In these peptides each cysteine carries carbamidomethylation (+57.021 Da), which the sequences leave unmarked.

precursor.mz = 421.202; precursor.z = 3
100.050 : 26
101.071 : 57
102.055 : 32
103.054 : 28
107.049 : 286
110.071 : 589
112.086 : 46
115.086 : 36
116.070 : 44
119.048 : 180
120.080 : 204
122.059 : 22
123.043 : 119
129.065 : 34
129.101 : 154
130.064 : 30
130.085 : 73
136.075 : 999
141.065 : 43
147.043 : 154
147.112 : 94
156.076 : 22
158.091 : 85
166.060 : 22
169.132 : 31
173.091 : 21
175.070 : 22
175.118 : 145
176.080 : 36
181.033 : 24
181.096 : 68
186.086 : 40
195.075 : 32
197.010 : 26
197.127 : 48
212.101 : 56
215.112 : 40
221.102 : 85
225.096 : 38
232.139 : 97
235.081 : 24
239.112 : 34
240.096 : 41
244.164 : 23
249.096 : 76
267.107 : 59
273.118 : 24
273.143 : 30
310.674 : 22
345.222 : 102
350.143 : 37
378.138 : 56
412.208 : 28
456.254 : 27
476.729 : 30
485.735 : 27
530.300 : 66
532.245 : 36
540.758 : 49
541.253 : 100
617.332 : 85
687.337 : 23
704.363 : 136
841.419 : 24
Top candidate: YQEHSSGQLGR
Probability: 99%
Not ruled out: none
Calculated monoisotopic mass: 1260.5847 Da; Bond coverage: 8 of 10; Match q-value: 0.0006; Order taken from the database: Y1-Q2, G7-Q8
Annotation: immonium Y (136.075), immonium H (110.071), y1 (175.118), y7 (704.363), y3 (345.222), y10-NH3++ (541.253), y2 (232.139), y6 (617.332), y1-NH3 (158.091), int. EH-H2O (249.096), y5 (530.300), int. EH (267.107), immonium Q (101.071), y10-H2O++ (540.758), immonium R-NH3 (112.086), y2-NH3 (215.112), int. GQ (186.086), int. HS (225.096), int. EH-CO (239.112), immonium E (102.055), y9-H2O++ (476.729), y8-H2O++ (412.208), y9++ (485.735), y4-NH3 (456.254), int. SGQ (273.118), y8 (841.419), y7-NH3 (687.337), int. SS (175.070)

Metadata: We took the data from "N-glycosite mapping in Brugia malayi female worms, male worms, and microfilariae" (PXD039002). Derived from Brugia malayi. Recorded for this sample: material: microfilariae; time: microfilariae; treatment: PNGase F deglycosylation in 18O water; extract: total tryptic peptides (no enrichment). enzyme=trypsin. Peptides were fragmented with HCD and the spectra were recorded on Q Exactive.